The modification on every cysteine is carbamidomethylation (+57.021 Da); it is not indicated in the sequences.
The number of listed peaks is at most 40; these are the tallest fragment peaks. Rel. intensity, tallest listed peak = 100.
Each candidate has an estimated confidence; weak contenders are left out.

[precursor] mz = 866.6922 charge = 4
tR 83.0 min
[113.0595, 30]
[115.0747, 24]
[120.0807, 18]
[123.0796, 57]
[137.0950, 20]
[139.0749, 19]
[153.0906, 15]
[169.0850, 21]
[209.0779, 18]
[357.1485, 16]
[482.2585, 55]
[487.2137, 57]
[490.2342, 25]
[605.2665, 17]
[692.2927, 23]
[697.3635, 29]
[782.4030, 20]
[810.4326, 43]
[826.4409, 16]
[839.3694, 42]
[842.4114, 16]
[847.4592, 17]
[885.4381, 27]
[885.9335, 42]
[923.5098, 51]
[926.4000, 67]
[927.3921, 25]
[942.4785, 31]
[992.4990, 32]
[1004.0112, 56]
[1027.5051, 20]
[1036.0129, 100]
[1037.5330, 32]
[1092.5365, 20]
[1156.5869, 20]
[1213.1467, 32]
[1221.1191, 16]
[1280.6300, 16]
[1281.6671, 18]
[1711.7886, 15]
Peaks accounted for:
ion	m/z
y18^2	1036.0129
y8	926.4000
y18-CH4SO^2	1004.0112
b9	923.5098
b8	810.4326
y15^2+i	885.9335
y7	839.3694
y17^2	992.4990
b22^2	1213.1467
b7	697.3635
y15^2	885.4381
y4	490.2342
y6	692.2927
y20^2	1156.5869
y19^2	1092.5365
b15-H2O^2	782.4030
y18-NH3^2	1027.5051
imm(F)	120.0807
y5	605.2665
b12	1280.6300
Assignment: GAEDPKVLINDQLSTISM(+15.99)ILRNISFSDNNSR
How sure: 90%
Other candidates: -
Chemical formula: C146H243N43O52S
Precursor mass error: -0.5 ppm
Matched intensity: 57%
Backbone bonds with an ion: 14 of 30
Stretches of unproven order: G1-V7, N10-D11, T15-I16, S17-N22, N28-R31

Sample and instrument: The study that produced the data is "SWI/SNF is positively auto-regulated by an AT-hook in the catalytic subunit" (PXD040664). Sample origin: Saccharomyces cerevisiae. Recorded for this sample: material: purified SWI/SNF complex bound to nucleosomes; treatment: BS3 crosslinking; dose: 115 uM BS3; time: 2 h crosslinking. The protease here was trypsin. Instrument: LTQ Orbitrap Elite; fragmentation: HCD.